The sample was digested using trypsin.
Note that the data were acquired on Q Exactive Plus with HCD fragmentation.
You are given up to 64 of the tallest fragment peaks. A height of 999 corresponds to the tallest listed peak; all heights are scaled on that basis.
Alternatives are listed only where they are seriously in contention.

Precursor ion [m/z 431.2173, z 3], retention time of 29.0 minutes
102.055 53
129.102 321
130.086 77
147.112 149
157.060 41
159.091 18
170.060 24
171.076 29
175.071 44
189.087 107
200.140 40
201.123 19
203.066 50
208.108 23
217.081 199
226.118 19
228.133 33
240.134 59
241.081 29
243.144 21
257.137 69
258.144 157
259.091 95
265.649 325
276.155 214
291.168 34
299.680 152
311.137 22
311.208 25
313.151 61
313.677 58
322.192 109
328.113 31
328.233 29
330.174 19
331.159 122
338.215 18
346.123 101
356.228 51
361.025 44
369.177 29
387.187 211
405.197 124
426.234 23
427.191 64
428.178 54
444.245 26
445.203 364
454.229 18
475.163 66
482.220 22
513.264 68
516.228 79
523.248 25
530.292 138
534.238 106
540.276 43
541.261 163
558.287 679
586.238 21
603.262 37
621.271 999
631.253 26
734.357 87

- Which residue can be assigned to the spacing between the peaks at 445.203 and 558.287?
  The gap comes to 113.084. The residue that fits is leucine or isoleucine (L/I), residue mass 113.084.

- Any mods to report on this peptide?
  No modifications to list.

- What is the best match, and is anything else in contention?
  {"SDKNILSEEEK": 0.99}

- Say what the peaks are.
  immonium E 102.055
y1-H2O 129.102
y1-NH3 130.086
y1 147.112
a2 175.071
internal SE-CO 189.087
internal NI-CO 200.140
internal LS 201.123
b2 203.066
internal SE 217.081
internal NI 228.133
internal EE-H2O 241.081
internal KN 243.144
y2-H2O 258.144
internal EE 259.091
y2 276.155
y5++ 311.137
b3-H2O 313.151
internal SEE-H2O 328.113
b3 331.159
internal SEE 346.123
internal KNI 356.228
y3-H2O 387.187
y3 405.197
b4-H2O 427.191
b4-NH3 428.178
b4 445.203
internal SEEE 475.163
y4-H2O 516.228
a5 530.292
y4 534.238
b5-H2O 540.276
b5-NH3 541.261
b5 558.287
y5-H2O 603.262
y5 621.271
y6 734.357